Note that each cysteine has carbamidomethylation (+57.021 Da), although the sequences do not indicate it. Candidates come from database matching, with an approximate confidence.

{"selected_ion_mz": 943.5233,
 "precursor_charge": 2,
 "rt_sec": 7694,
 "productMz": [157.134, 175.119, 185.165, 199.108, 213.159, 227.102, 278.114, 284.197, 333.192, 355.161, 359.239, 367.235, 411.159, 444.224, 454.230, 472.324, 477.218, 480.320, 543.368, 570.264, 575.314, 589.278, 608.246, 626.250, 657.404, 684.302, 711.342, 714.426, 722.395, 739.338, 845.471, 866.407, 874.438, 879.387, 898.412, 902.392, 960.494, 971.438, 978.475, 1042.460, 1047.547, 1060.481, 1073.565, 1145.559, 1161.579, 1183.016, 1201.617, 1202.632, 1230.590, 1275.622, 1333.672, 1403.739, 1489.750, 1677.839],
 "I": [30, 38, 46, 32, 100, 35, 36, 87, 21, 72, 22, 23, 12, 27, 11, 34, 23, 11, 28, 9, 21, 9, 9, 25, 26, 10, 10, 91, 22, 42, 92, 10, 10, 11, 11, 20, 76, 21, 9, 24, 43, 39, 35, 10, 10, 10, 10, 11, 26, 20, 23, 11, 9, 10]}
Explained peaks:
ion	m/z
y2	333.19
y4	575.31
y5	722.40
y8	1047.55
y9	1161.58
y10	1275.62
y12	1489.75
b2	213.16
b3	284.20
y3-H2O	444.22
b5-H2O	480.32
a2	185.17
Candidate sequences:
1) IVAITLNNPDLFIEWK: 99%
Mods: none
Formula: C90H140N20O24
Theoretical neutral mass: 1885.0349 Da
Explained intensity: 28%
Cleavages seen: 9 of 15
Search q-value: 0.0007
Protein's organism: Salmo salar

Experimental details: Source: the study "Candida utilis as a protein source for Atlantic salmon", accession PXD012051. In terms of species, the sample is from Salmo salar. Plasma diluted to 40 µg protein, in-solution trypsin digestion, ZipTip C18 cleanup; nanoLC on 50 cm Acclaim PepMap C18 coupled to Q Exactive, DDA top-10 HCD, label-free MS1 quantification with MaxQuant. The sample: material: blood plasma. Proteins were subjected to digestion with trypsin. Which instrument? Q Exactive.